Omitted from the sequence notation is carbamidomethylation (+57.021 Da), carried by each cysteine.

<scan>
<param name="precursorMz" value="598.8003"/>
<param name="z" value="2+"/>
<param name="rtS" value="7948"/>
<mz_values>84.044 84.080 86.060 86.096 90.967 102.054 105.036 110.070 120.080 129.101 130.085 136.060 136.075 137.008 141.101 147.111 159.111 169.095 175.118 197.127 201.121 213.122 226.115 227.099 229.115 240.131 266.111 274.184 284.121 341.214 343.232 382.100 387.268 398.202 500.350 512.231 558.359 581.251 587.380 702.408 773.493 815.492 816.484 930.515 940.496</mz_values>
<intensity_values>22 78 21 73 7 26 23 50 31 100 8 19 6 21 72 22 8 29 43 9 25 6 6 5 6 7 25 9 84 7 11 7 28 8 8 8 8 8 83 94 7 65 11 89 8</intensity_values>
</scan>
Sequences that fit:
- S(ph)VDLDSLIVR [99%]
Formula: C48H86N13O20P; Calculated mass: 1195.5850 Da; Explained intensity: 51%; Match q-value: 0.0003; Neutral mass: 1195.586 Da; Stretches of unproven order: S1-V2
Peak identities: 86.096: immonium L/I, 169.095: b2-98, 175.118: y1, 201.121: SL internal, 229.115: DL internal, 274.184: y2, 284.121: b3-98, 382.100: b3, 387.268: y3, 500.350: y4, 512.231: b5-98, 587.380: y5, 702.408: y6, 815.492: y7, 930.515: y8

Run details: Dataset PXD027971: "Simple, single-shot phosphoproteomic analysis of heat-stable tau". Species in the dataset: Macaca mulatta and Rattus norvegicus. Sample details: material: dorsolateral prefrontal cortex; time: 7 years of age; age group: young; extract: heat-stable fraction, TiO2 phosphopeptide enrichment. Proteins were subjected to digestion with trypsin. The mass spectrometer was Q Exactive.